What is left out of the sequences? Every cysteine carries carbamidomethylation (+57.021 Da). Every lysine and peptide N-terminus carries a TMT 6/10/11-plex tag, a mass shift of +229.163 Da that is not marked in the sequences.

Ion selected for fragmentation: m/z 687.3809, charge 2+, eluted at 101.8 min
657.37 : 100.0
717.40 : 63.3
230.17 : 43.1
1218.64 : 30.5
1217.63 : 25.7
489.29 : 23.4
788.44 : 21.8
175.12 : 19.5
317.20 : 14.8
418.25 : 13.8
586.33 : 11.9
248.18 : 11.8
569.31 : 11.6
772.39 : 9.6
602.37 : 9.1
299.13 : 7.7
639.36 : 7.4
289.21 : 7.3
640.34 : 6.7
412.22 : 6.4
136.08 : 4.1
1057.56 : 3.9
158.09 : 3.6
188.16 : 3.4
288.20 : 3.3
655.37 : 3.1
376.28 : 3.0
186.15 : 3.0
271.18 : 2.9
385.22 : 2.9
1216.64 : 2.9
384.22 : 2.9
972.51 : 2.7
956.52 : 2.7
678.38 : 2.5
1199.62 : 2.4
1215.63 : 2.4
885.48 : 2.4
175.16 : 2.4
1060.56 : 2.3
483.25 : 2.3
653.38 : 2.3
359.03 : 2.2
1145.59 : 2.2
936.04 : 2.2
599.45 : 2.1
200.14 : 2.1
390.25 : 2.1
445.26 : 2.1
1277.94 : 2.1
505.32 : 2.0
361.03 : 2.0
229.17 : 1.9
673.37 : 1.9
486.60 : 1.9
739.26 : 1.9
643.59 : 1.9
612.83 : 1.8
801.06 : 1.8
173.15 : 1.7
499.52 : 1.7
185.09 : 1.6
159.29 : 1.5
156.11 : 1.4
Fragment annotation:
y1	175.12
y2	288.20
y5	586.33
y6	657.37
y7	772.39
y9	956.52
y10	1057.56
b1	317.20
b2	418.25
b3	489.29
b4	602.37
b5	717.40
b6	788.44
b7	885.48
b8	972.51
y1-NH3	158.09
y2-NH3	271.18
y3-NH3	385.22
y5-NH3	569.31
y6-H2O	639.36
y6-NH3	640.34
a1	289.21
a2	390.25
p-H2O++	678.38
int PS	185.09
int PSN	299.13
int PSNL	412.22
whole tag	230.17
Suggested sequence: STAIDAPSNLR (0.99)
Modifications: only the fixed ones
Molecular formula: C55[13C]4H101N16[15N]O20
Monoisotopic mass: 1372.7513 Da
Error: -3.0 ppm
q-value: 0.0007
Species: Homo sapiens
Measured neutral mass: 1372.747 Da
Residues the ladder does not order: none

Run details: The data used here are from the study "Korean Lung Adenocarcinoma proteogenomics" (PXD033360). Sample origin: Homo sapiens. Sample details: material: lung tissue; clinical group: never-smoker lung adenocarcinoma without EGFR or ALK alteration; extract: tryptic peptides, high-pH reversed-phase fraction, global proteome; fraction: 5. Proteolytic enzyme: trypsin. Setup: Q Exactive, HCD.